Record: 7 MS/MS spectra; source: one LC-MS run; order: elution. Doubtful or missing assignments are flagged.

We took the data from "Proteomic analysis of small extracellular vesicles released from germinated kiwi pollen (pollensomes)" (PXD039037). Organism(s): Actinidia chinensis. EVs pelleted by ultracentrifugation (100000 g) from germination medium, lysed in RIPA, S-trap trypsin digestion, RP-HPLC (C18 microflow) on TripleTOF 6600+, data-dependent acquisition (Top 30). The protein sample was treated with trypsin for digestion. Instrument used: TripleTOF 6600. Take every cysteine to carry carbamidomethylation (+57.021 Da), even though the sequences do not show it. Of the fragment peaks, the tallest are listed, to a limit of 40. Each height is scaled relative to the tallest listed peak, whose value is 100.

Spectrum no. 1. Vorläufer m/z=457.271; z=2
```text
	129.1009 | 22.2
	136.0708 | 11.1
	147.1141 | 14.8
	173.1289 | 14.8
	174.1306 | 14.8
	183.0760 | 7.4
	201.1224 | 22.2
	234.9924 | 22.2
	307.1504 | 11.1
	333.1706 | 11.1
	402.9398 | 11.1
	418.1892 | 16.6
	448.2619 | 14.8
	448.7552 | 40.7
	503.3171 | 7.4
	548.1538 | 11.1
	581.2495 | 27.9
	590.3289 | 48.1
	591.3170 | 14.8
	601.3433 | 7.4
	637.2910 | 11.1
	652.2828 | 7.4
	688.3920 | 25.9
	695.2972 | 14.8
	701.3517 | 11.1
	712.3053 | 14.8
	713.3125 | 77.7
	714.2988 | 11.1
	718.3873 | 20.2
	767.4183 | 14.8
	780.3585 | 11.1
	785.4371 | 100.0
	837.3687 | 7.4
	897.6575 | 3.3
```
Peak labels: 785.4371 = y7, 448.7552 = p-17(2+), 688.3920 = y6, 129.1009 = y1-18, 147.1141 = y1, 448.2619 = p-18(2+), 767.4183 = b7, 333.1706 = y3
ID: KPLIEGEK
Certainty: low
Other candidates: none close
Neutral mass: 912.527 Da

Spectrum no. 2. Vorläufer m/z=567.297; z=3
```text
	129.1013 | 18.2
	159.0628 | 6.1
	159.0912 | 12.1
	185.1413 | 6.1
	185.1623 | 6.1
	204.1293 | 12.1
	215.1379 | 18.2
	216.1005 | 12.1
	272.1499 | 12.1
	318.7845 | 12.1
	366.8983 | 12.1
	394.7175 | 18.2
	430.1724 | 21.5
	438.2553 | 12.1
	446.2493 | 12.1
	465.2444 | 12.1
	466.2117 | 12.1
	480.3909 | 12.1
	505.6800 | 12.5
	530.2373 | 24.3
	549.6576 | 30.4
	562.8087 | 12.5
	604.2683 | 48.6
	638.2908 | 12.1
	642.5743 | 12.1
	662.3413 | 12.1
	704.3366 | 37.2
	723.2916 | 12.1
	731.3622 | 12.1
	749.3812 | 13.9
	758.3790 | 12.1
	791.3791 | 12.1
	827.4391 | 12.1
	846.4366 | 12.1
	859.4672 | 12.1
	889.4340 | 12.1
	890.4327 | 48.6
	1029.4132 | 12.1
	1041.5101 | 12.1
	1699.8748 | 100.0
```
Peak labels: 1699.8748 = p, 129.1013 = y1-18, 394.7175 = b7(2+), 859.4672 = b8, 1041.5101 = y10
ID: KLAAFQEAADAQHATK
Certainty: low
Other candidates: none close
Neutral mass: 1698.869 Da

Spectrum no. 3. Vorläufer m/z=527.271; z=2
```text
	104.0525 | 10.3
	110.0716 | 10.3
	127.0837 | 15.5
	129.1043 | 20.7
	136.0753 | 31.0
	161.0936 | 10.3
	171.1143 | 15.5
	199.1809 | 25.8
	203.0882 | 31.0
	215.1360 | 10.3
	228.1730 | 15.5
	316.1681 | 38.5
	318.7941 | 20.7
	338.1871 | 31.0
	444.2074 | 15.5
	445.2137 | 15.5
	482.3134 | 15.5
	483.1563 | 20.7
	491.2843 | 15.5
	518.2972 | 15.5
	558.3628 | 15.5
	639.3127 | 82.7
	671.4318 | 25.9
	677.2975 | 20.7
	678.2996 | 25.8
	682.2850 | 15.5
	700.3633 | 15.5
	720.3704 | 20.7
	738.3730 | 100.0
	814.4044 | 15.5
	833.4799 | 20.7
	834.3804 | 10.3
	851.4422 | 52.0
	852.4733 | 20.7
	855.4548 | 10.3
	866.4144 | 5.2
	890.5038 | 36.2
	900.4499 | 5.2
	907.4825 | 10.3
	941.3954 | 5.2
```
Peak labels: 738.3730 = y6, 639.3127 = y5, 316.1681 = b3, 136.0753 = Y immonium, 203.0882 = b2, 338.1871 = y2, 720.3704 = y6-18, 104.0525 = M immonium
ID: AMIVSVDYR
Certainty: low
Other candidates: none close
Neutral mass: 1052.527 Da

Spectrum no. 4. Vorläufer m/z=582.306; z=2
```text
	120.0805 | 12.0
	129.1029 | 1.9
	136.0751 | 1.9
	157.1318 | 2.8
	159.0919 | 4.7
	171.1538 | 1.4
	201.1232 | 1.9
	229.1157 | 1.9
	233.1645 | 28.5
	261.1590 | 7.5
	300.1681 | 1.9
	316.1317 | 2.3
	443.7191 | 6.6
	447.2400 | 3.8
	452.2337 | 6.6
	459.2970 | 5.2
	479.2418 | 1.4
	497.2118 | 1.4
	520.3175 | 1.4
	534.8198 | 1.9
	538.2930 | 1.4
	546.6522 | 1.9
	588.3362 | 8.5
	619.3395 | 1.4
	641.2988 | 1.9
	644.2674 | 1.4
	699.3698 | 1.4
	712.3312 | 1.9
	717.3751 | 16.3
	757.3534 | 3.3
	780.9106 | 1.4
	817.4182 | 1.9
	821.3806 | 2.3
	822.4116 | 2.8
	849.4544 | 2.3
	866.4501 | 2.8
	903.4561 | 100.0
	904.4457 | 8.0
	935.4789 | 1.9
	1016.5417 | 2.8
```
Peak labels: none
ID: unassigned
Neutral mass: 1162.597 Da

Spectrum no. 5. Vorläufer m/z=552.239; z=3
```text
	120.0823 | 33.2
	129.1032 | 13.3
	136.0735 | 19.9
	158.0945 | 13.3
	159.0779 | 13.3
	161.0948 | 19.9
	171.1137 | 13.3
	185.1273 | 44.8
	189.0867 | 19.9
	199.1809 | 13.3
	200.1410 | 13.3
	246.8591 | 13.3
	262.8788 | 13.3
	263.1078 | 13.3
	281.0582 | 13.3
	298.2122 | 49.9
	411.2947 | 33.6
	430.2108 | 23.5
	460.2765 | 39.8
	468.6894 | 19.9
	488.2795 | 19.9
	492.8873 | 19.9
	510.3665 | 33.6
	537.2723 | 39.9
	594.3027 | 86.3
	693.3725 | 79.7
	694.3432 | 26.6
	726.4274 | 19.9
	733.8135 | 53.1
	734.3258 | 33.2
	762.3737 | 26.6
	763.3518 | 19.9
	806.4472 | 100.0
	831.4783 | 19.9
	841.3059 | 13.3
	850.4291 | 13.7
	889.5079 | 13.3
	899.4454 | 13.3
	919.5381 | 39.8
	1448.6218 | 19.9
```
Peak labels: none
ID: no peptide assigned
Neutral mass: 1653.695 Da

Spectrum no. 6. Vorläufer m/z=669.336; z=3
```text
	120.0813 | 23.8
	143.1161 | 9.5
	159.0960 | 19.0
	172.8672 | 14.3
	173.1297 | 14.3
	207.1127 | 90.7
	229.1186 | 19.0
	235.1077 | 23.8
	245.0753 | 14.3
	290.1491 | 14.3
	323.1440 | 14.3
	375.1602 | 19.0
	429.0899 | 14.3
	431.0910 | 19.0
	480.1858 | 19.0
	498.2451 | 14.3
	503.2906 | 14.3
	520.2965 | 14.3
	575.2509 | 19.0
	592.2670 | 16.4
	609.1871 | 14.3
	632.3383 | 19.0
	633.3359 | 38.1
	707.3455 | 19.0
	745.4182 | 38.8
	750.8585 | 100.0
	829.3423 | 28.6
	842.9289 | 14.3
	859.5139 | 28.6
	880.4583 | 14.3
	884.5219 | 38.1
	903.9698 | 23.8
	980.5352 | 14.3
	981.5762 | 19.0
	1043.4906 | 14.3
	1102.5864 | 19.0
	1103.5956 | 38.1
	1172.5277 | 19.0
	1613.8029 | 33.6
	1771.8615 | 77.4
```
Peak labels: none
ID: no confident match
Neutral mass: 2004.986 Da

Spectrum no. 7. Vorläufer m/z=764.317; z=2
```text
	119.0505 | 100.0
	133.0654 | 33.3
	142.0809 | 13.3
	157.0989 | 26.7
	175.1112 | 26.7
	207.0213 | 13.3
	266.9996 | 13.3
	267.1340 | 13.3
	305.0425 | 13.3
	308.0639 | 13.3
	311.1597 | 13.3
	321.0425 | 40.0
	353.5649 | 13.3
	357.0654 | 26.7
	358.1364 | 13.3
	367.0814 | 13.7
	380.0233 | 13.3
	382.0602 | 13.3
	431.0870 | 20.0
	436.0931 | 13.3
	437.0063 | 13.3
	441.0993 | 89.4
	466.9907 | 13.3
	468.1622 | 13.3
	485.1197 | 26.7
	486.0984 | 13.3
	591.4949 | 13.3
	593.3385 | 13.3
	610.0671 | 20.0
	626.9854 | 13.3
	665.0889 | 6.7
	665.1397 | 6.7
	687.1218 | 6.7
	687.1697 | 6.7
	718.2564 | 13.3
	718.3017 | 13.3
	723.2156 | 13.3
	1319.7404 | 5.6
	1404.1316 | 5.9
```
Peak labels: none
ID: unidentified
Neutral mass: 1526.619 Da